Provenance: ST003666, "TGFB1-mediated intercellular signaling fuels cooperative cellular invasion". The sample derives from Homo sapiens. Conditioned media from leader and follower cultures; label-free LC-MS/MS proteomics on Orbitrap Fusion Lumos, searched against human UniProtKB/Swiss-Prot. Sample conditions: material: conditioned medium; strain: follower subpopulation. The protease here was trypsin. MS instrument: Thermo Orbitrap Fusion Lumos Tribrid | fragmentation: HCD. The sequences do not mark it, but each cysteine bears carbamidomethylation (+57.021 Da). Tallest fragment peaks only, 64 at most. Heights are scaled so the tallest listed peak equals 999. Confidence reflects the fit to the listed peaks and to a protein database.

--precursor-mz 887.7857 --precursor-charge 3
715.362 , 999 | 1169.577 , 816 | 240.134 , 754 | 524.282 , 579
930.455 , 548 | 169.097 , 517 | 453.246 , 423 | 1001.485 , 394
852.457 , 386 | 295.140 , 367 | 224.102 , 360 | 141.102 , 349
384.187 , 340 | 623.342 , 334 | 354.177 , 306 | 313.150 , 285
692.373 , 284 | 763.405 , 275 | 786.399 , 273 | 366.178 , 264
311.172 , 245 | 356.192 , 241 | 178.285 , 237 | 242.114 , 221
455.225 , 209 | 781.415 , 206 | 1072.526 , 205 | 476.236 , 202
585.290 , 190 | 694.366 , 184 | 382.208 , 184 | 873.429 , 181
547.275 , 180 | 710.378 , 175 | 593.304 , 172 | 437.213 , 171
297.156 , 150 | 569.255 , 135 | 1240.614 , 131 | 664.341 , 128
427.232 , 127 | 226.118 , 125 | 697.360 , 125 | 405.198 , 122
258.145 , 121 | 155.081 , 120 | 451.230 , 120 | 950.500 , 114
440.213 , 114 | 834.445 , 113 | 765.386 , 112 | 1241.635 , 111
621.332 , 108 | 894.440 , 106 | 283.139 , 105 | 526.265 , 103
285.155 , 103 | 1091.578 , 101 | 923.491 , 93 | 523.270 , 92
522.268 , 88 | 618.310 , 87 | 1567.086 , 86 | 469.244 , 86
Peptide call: ASVPAGGAVAVSAAPGSAAPAAGSAPAAAEEK
P(correct): 90%
Molecular formula: C113H185N33O41
Precursor error: -2.0 ppm
Intensity explained: 72%
Backbone bonds with an ion: 15 of 31
Termini: one end was not made by the enzyme
Order not shown by the fragments: A1-V3, P4-V9, V11-A18, E30-K32
Peak identities:
  141.102 int PA-CO
  155.081 int PG
  169.097 int PA
  224.102 int PGS-H2O
  226.118 int PAG
  240.134 b3-H2O
  242.114 int PGS
  258.145 b3
  283.139 int PAGG
  285.155 int GGAV
  297.156 int AAPG
  311.172 int AAPA
  313.150 int APGS
  354.177 int PAGGA
  384.187 int PGSAA
  405.198 y3
  437.213 y9++
  440.213 int PAAAE
  453.246 int PAGGAV
  455.225 int PAAGSA
  476.236 y4
  522.268 b7-H2O
  547.275 y5
  569.255 int PAAAEE
  585.290 y13++
  593.304 b8-H2O
  618.310 y6
  692.373 b9-H2O
  697.360 y7-H2O
  710.378 b9
  715.362 y7
  763.405 b10-H2O
  781.415 b10
  786.399 y8
  873.429 y9
  930.455 y10
  1001.485 y11
  1072.526 y12
  1091.578 b14-H2O
  1169.577 y13
  1240.614 y14